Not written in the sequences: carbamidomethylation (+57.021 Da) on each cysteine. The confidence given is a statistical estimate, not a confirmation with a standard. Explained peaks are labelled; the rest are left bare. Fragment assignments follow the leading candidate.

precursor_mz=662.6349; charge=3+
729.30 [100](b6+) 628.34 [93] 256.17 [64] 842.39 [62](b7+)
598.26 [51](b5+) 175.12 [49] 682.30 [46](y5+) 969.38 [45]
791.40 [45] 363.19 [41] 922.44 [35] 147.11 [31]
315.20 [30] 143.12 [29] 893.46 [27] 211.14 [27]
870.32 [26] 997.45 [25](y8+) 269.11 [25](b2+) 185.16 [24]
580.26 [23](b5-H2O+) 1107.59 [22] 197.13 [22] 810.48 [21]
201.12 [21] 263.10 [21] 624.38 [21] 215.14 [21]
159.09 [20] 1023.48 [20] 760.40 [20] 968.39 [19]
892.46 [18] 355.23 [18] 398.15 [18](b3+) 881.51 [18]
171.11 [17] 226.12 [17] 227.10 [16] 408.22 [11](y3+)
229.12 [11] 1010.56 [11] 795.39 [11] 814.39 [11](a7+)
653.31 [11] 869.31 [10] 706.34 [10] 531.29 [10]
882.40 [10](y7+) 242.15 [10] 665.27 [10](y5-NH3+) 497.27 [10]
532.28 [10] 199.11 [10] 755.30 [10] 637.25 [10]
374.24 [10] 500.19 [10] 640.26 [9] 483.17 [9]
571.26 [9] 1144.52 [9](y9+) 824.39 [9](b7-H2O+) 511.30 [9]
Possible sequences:
1. MHESLMLFDSICNNKF: very high, 99%
Modified residues: only the fixed ones; Elemental formula: C86H132N22O26S3; Precursor mass error: -0.8 ppm; Bonds covered: 9 of 15; Residues whose order the peaks leave open: M1-H2, S4-L5, S10-I11, C12-N13, N14-F16

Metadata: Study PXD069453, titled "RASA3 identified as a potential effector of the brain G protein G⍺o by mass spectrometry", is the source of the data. Material from Mus musculus was analysed. Conditions of this sample: material: whole brain lysate immunoprecipitate; treatment: anti-Gαo IP, GTPγS; dose: 100 µM nucleotide; extract: gel plug in-gel tryptic digest. Cleaved with trypsin. Source instrument: Q Exactive Plus.